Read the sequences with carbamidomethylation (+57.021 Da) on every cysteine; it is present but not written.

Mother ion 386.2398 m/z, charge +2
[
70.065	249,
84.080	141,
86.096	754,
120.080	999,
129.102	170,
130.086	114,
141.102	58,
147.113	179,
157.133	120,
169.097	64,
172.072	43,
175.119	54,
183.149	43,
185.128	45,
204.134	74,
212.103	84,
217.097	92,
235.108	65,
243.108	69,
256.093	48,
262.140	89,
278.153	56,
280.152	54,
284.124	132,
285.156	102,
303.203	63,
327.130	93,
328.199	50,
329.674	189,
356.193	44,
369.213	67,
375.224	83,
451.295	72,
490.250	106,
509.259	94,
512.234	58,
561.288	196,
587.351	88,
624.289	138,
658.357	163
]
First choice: LAGNLVGK
Confidence: near certain, 99%
Runners-up: -
Modified residues: none; Elemental formula: C34H62N10O10; Precursor mass error: +0.0 ppm; Explained intensity: 37%; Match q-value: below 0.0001; Protein: CAAX prenyl protease (TGME49_221170, A0A125YGE3); Measured neutral mass: 770.465 Da; Stretches of unproven order: L1-A2, G3-N4
Fragment ions: 147.113 = y1 +K; 204.134 = y2 +G; 303.203 = y3 +V; 587.351 = y6 +GNL; 185.128 = b2 +LA; 356.193 = b4 +GN; 129.102 = y1-18; 130.086 = y1-17; 157.133 = a2; 328.199 = a4; 243.108 = int AGN; 285.156 = int GNL; 84.080 = imm(K-17); 86.096 = imm(L/I)

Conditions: The sample analysed here came from Toxoplasma gondii ME49. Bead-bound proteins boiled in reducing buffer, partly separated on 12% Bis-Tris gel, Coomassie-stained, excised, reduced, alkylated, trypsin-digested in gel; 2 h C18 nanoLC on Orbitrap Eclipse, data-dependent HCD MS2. Conditions of this sample: strain: ME49; extract: in-gel tryptic digest. The peptides result from digestion with trypsin. Measurements were performed with Orbitrap Eclipse as the instrument.